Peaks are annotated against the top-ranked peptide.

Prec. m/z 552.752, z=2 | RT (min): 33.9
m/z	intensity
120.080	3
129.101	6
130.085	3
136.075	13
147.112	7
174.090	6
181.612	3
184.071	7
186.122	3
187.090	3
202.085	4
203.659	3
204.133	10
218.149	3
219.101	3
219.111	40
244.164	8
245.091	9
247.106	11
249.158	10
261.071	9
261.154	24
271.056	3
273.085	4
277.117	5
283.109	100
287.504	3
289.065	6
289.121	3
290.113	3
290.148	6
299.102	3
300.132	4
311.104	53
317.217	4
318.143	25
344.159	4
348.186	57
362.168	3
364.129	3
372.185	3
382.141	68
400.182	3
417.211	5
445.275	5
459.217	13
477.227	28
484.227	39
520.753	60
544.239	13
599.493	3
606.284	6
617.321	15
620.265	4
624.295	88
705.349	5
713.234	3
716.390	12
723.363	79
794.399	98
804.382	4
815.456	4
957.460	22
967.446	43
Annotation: 120.080 [imm(F)]; 129.101 [y1-H2O]; 130.085 [y1-NH3]; 136.075 [imm(Y)]; 147.112 [y1]; 186.122 [y2-H2O]; 204.133 [y2]; 247.106 [b2-CH4SO]; 261.154 [y3]; 277.117 [FQ[+0.9840] internal]; 283.109 [a2]; 311.104 [b2]; 318.143 [b3-CH4SO]; 348.186 [y4]; 364.129 [b3-H2O]; 382.141 [b3]; 417.211 [b4-CH4SO]; 459.217 [y5-H2O]; 477.227 [y5]; 520.753 [precursor-CH4SO++]; 544.239 [precursor-NH3++]; 606.284 [y6-H2O]; 624.295 [y6]; 705.349 [y7-H2O]; 723.363 [y7]; 794.399 [y8]; 957.460 [y9]
Peptide candidates:
1. M[+15.9949]YAVFQ[+0.9840]SGGK, probability 0.99
Modifications: oxidation on M1 and deamidation on Q6
Calculated monoisotopic mass: 1103.4957 Da
Share of listed intensity explained: 73%
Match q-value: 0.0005
Observed mass: 1103.489 Da
Order not fixed by the main ion series: none

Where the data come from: Enzyme: trypsin. The instrument in this experiment was Orbitrap Fusion Lumos; ions were fragmented by HCD.